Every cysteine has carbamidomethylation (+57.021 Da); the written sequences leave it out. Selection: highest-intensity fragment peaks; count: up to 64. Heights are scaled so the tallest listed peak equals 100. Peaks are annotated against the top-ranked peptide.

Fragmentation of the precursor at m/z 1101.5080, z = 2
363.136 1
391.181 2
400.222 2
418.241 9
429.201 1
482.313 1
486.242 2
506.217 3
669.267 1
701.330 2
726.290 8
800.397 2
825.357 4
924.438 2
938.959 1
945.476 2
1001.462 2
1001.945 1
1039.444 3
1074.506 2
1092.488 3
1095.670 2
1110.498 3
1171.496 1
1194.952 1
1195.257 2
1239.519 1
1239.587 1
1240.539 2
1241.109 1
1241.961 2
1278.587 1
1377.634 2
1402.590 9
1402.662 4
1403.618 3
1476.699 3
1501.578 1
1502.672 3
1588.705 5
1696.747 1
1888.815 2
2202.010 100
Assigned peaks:
391.181 y3
506.217 y4
669.267 y5
726.290 y6
825.357 y7
924.438 y8
1039.444 y9
1110.498 y10
1239.519 y11
1402.590 y12
1588.705 y14
1888.815 y17
1001.462 y18(2+)
1278.587 b12
1377.634 b13
1476.699 b14
945.476 b9-H2O
1074.506 b10-H2O
1092.488 parent-H2O(2+)
2202.010 parent
Shortlist:
* VTLGDQSVYEADVVGYDEDK, 99%
Mods: none
Theoretical neutral mass: 2201.0012 Da
Intensity explained: 77%
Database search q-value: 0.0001
Order taken from the database: V1-T2, G4-Q6, S7-V8, E18-K20

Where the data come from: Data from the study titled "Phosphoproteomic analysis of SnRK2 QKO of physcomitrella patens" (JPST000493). Recorded for this sample: organism: Physcomitrella patens. The proteins underwent trypsin digestion. Instrument of acquisition: TripleTOF 5600.